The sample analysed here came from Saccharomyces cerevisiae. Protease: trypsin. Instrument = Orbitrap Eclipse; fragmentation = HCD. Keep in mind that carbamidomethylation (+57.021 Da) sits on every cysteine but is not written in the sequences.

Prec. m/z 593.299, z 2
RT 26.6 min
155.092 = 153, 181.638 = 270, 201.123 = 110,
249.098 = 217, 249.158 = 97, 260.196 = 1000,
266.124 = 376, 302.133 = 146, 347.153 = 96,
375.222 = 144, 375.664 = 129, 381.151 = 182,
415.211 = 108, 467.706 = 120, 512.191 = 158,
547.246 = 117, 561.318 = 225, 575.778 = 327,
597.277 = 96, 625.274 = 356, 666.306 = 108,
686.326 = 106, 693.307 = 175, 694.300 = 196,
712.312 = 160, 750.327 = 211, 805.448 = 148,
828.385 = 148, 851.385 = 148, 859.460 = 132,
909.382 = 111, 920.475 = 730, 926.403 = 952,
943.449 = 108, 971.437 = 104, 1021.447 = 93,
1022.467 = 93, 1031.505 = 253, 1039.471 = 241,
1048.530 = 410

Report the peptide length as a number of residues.
Residues: 10.

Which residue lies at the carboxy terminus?
K, that is, lysine.

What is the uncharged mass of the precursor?
The expression (m/z − 1.00728) × 2 evaluates to 1184.583 Da.

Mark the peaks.
201.123: int(IS)
249.098: b2-NH3+
260.196: y2+
266.124: b2+
302.133: int(SVD)
375.222: y3+
381.151: b3+
512.191: b4+
561.318: y5+
597.277: a5+
625.274: b5+
694.300: b6-H2O+
712.312: b6+
805.448: y7+
909.382: b8-NH3+
920.475: y8+
926.403: b8+
1022.467: b9-NH3+
1031.505: y9-NH3+
1048.530: y9+

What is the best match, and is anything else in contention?
HQDMISVDLK
Match confidence: 99%

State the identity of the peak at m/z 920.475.
m/z 920.475 is y8+: the last 8 residues (DMISVDLK), charge 1+.